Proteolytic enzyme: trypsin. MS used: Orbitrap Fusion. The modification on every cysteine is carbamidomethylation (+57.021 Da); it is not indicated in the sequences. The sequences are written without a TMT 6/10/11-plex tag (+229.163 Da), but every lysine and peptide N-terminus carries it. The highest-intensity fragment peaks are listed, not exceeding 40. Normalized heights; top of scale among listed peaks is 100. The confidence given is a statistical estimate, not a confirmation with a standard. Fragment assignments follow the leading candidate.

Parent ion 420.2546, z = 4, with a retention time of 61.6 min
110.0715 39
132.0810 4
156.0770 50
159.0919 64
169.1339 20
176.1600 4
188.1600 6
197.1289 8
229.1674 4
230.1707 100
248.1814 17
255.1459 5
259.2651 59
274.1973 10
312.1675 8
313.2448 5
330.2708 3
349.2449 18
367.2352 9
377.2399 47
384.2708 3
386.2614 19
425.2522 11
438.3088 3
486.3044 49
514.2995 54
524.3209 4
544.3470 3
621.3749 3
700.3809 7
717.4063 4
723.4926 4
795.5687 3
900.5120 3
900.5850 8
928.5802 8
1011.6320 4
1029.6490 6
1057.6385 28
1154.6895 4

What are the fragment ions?
156.0770 [y1 +H]; 255.1459 [y2 +V]; 312.1675 [y3 +G]; 425.2522 [y4 +L]; 524.3209 [y5 +V]; 621.3749 [y6 +P]; 377.2399 [b1 +F]; 514.2995 [b2 +H]; 700.3809 [b3 +W]; 1057.6385 [b4 +K]; 1154.6895 [b5 +P]; 349.2449 [a1]; 486.3044 [a2]; 1029.6490 [a4]; 169.1339 [internal PV-CO]; 197.1289 [internal PV]; 367.2352 [internal PVLG]; 544.3470 [internal WK]; 110.0715 [imm H]; 159.0919 [imm W]; 230.1707 [whole tag]

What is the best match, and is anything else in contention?
FHWKPVLGVH - 99%